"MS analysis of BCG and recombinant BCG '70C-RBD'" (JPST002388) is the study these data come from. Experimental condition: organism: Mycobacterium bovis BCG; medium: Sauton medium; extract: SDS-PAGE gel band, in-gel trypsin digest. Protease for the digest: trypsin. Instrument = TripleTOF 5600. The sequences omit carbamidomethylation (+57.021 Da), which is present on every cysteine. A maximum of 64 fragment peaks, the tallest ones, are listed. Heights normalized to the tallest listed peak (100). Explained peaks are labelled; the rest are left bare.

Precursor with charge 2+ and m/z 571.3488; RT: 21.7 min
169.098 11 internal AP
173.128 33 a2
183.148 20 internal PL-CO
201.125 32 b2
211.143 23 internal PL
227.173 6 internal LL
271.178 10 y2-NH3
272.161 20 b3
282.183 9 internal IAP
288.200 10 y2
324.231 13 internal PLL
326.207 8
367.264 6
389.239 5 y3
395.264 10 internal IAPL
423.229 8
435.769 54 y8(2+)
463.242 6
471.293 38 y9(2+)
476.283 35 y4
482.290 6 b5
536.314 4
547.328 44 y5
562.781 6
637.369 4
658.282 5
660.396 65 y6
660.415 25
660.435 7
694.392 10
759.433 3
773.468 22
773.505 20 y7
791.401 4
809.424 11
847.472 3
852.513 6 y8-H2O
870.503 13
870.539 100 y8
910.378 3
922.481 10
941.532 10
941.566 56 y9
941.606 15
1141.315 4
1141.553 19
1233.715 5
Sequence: SIAPLLASTIR
Assignment confidence: 99%
Modified residues: none; Formula: C51H92N14O15; Mass error: -3.2 ppm; Share of listed intensity explained: 75%; Precursor neutral mass: 1140.683 Da; Specificity: one end was not made by the enzyme